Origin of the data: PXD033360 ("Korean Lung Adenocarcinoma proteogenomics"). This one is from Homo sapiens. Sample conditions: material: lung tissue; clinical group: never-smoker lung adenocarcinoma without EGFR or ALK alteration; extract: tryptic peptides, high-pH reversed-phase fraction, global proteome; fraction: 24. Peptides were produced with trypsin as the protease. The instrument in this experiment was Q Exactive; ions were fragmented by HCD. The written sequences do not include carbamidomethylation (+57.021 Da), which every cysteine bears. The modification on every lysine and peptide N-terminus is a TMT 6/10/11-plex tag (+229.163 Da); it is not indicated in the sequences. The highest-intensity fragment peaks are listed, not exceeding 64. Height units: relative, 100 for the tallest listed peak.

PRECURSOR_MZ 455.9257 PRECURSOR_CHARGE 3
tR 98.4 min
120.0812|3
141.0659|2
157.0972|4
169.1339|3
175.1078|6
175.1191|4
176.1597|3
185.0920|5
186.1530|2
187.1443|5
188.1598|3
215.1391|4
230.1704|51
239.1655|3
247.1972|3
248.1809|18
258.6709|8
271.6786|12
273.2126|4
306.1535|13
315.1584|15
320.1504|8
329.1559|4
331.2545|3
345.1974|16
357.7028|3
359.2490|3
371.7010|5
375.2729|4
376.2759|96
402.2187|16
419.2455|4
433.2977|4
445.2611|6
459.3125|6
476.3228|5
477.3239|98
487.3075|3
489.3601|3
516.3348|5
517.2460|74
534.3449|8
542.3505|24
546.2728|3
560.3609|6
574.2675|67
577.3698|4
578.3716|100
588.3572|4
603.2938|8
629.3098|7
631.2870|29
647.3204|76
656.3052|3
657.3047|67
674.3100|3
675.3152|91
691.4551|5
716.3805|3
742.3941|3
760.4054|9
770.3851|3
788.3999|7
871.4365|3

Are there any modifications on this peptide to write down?
The answer is no.

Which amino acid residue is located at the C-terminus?
Lysine, symbol K.

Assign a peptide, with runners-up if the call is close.
DGDGTITTK (0.99)

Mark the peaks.
y1 at 376.28, y2 at 477.32, y2++ at 239.17, y3 at 578.37, y4 at 691.46, b1 at 345.20, b2 at 402.22, b3 at 517.25, b4 at 574.27, b5 at 675.32, b6 at 788.40, y1-NH3 at 359.25, y2-H2O at 459.31, y3-H2O at 560.36, b5-H2O at 657.30, b6-H2O at 770.39, b7-H2O at 871.44, a4 at 546.27, a5 at 647.32, a6 at 760.41, internal TI-CO at 187.14, internal TI at 215.14, tag ion at 230.17

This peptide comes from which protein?
Calmodulin-1 (CALM1, P0DP23), residues 23 to 31.

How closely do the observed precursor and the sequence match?
Compared with the calculated m/z (455.9257), the error amounts to 0.0 ppm.